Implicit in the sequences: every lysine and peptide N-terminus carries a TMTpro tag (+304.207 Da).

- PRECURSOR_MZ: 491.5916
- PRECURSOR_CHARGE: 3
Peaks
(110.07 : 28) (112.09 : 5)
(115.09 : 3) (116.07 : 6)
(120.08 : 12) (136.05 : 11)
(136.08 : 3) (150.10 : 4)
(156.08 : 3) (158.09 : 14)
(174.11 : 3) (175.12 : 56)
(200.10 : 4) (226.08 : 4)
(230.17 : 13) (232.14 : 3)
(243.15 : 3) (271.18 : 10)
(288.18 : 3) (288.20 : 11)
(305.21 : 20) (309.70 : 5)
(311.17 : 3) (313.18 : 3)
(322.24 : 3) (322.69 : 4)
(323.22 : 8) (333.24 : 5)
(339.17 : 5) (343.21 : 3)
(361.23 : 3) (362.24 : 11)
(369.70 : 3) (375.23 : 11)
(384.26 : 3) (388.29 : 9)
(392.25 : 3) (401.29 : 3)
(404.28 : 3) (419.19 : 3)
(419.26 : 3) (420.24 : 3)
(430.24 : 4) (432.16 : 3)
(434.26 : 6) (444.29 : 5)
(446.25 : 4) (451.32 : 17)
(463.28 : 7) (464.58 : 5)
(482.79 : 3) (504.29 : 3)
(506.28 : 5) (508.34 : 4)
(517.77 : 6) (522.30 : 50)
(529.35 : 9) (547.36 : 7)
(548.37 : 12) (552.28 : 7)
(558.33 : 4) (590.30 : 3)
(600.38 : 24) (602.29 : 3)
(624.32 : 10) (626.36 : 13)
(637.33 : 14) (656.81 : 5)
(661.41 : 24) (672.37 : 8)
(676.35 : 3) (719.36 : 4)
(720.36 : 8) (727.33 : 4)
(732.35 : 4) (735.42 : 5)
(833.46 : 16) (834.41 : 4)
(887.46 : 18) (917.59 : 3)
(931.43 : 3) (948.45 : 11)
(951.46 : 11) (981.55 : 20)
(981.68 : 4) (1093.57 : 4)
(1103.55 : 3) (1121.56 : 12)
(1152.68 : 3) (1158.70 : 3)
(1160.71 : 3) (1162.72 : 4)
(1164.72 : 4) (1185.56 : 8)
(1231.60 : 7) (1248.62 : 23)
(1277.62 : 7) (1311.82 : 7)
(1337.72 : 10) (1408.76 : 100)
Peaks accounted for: y_1 = 175.12, y_2 = 288.20, y_3 = 375.23, y_4 = 522.30, y_5 = 637.33, b_2++ = 288.18, b_5 = 951.46, b_7 = 1185.56, y_1-NH3 = 158.09, y_2-NH3 = 271.18, y_4-H2O = 504.29, y_6-CH4SO = 720.36, y_7-CH4SO = 834.41, y_8-CH4SO = 948.45, b_2-NH3 = 558.33, b_3-NH3 = 672.37, b_5-CH4SO = 887.46, b_7-CH4SO = 1121.56, a_2 = 547.36, a_3 = 661.41, imm. R-NH3 = 112.09, imm. F = 120.08, tag ion = 305.21
Top candidate: RNNM[Oxidation]DFSIR
Match probability: 99%
Elemental formula: C55[13C]7H102N18[15N]2O19S
Error: +0.2 ppm
Cleavages seen: 6 of 8
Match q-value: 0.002
Residues whose order the peaks leave open: R1-N2, N3-M4

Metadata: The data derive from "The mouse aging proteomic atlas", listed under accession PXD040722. Source organism: Mus musculus. Sample conditions: strain: C57BL/6J; genotype: wild type; mixed in run: ages 6, 15, 24 and 30 months. Protein digestion was performed with trypsin. The instrument in this experiment was Orbitrap Fusion Lumos.